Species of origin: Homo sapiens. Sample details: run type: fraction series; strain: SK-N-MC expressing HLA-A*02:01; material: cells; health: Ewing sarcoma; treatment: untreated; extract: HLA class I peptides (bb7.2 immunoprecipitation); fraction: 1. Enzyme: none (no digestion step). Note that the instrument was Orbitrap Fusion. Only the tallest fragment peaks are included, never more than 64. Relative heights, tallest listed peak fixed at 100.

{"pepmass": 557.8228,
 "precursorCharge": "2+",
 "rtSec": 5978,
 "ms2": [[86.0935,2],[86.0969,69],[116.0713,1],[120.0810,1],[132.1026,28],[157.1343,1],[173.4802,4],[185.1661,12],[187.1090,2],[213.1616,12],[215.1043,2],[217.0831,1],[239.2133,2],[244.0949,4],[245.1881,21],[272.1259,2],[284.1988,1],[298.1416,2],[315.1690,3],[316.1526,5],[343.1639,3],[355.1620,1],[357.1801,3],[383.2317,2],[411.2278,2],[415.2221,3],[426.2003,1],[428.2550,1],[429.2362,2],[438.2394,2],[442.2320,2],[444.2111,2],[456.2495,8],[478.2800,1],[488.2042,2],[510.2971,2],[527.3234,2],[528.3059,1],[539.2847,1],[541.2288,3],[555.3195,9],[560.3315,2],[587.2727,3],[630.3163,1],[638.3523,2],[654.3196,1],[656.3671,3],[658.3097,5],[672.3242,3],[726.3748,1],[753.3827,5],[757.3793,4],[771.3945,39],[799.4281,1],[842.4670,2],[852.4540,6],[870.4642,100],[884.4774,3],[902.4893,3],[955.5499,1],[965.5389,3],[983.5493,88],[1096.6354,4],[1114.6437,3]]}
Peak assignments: 86.0969 immonium L/I; 132.1026 y1; 185.1661 a2; 187.1090 internal DV-CO; 213.1616 b2; 215.1043 internal DV; 217.0831 internal TD; 244.0949 internal AGD; 245.1881 y2; 272.1259 internal GDV; 284.1988 b3; 298.1416 internal DVT-H2O; 316.1526 internal DVT; 343.1639 internal AGDV; 357.1801 internal LAGD; 415.2221 internal VTDV; 428.2550 a5; 429.2362 internal TDVL; 438.2394 b5-H2O; 456.2495 b5; 527.3234 a6; 555.3195 b6; 560.3315 y5; 638.3523 b7-H2O; 656.3671 b7; 753.3827 b8-H2O; 771.3945 b8; 842.4670 a9; 852.4540 b9-H2O; 870.4642 b9; 884.4774 y9-H2O; 902.4893 y9; 955.5499 a10; 965.5389 b10-H2O; 983.5493 b10; 1114.6437 p
Putative peptide: VLAGDVTDVLL
Conf.: 0.99
Calculated monoisotopic mass: 1113.6281 Da; Precursor mass error: +2.6 ppm; From protein: Stress-70 protein, mitochondrial (HSPA9, P38646); Protein positions: 427-437; Taxon: Homo sapiens